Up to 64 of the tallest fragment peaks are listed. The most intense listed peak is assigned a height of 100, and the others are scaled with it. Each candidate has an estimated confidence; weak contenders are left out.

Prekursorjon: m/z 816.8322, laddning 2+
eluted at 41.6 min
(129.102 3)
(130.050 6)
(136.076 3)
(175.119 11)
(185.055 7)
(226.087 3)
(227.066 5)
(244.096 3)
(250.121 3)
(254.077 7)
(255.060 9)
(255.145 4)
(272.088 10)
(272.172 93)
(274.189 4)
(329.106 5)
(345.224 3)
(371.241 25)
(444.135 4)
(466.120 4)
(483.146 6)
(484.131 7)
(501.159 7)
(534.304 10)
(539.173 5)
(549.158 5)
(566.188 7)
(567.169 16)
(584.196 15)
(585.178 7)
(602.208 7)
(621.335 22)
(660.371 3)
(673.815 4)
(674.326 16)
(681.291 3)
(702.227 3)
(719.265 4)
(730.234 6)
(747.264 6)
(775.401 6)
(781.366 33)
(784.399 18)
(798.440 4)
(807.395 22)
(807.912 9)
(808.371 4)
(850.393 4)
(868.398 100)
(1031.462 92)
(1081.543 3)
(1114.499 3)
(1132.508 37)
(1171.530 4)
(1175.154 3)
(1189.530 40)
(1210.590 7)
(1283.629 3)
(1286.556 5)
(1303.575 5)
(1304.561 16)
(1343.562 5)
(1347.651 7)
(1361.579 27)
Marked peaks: 175.119 y1, 272.172 y2, 371.241 y3, 534.304 y4, 621.335 y5, 781.366 y6, 868.398 y7, 1031.462 y8, 1132.508 y9, 1189.530 y10, 1303.575 y11, 255.145 y2-NH3, 850.393 y7-H2O, 1114.499 y9-H2O, 1286.556 y11-NH3, 1343.562 y12-NH3, 747.264 b7-H2O, 136.076 Imm-Y
Candidate: [+43.0058]-DNGNGTYSC[+57.0215]SYVPR, probability 0.90
Molecular formula: C66H97N21O26S
Precursor mass error: -8.3 ppm
Cleavages seen: 11 of 13
Source protein: Filamin-A (FLNA, P21333)
Protein positions: 725-738
Order not fixed by the main ion series: D1-G3

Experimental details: In terms of species, the sample is from Homo sapiens. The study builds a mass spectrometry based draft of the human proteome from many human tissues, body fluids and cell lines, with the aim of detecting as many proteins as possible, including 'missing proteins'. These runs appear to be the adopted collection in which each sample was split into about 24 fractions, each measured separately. The protease here was trypsin. Fragmentation mode: HCD.